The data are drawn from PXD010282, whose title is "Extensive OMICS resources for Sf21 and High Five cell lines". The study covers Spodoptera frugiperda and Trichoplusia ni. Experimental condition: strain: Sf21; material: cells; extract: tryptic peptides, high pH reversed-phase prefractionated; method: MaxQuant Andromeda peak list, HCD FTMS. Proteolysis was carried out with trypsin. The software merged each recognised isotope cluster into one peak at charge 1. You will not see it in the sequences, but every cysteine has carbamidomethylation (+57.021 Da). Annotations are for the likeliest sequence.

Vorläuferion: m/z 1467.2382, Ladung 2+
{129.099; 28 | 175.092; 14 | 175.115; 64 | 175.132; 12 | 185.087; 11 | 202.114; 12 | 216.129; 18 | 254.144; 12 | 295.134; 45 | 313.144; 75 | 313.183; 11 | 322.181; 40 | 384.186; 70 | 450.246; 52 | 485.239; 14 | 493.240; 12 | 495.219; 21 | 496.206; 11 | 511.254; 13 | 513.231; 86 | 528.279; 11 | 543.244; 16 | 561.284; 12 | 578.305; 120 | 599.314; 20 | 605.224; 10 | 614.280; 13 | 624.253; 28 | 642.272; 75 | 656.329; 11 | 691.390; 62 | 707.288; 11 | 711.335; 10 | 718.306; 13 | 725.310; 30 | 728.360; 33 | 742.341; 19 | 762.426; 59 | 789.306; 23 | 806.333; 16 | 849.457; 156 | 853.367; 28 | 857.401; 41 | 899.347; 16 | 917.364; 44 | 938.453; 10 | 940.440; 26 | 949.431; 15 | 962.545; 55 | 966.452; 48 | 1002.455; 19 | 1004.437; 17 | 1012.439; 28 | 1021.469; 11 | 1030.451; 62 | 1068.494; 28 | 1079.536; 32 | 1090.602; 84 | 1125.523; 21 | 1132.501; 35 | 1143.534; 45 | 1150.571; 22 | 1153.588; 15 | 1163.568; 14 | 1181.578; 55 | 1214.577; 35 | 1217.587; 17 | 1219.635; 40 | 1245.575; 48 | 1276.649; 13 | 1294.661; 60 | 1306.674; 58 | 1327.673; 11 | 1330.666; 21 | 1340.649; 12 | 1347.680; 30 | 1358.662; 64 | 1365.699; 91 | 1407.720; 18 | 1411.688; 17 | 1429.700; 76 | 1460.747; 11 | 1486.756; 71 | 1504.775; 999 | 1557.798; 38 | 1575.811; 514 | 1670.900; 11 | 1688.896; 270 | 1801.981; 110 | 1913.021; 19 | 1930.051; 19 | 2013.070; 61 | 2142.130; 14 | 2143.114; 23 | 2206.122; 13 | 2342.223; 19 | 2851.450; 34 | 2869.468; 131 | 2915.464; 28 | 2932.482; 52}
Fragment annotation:
450.246	y3+ +QFR
578.305	y4+ +Q
691.390	y5+ +I
762.426	y6+ +A
849.457	y7+ +S
962.545	y8+ +I
1090.602	y9+ +Q
1219.635	y10+ +E
1306.674	y11+ +S
1407.720	y12+ +T
1504.775	y13+ +P
1575.811	y14+ +A
1688.896	y15+ +L
1801.981	y16+ +L
1930.051	y17+ +Q
2206.122	y19+ +EM[+15.9949]
528.279	b5+
599.314	b6+ +A
728.360	b7+ +E
857.401	b8+ +E
1004.437	b9+ +M[+15.9949]
1132.501	b10+ +Q
1245.575	b11+ +L
1358.662	b12+ +L
1429.700	b13+ +A
561.284	y4-NH3+
1486.756	y13-H2O+
1557.798	y14-H2O+
1670.900	y15-H2O+
1913.021	y17-NH3+
2013.070	y18-CH4SO+
2142.130	y19-CH4SO+
511.254	b5-NH3+
711.335	b7-NH3+
940.440	b9-CH4SO+
1068.494	b10-CH4SO+
1181.578	b11-CH4SO+
1294.661	b12-CH4SO+
1340.649	b12-H2O+
1365.699	b13-CH4SO+
1411.688	b13-H2O+
1217.587	a11+
1330.666	a12+
384.186	internal-PSQA
513.231	internal-PSQAE
543.244	internal-PTSEQ
642.272	internal-PSQAEE
656.329	internal-PTSEQI
Best match: SKPSQAEEM[+15.9949]QLLAPTSEQISAIQQFR
How sure: secure, 99%
Mods: oxidation on M9; Theoretical neutral mass: 2932.4600 Da; Matched intensity: 73%; Backbone bonds with an ion: 19 of 25; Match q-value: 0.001; Stretches of unproven order: S1-Q5, Q24-R26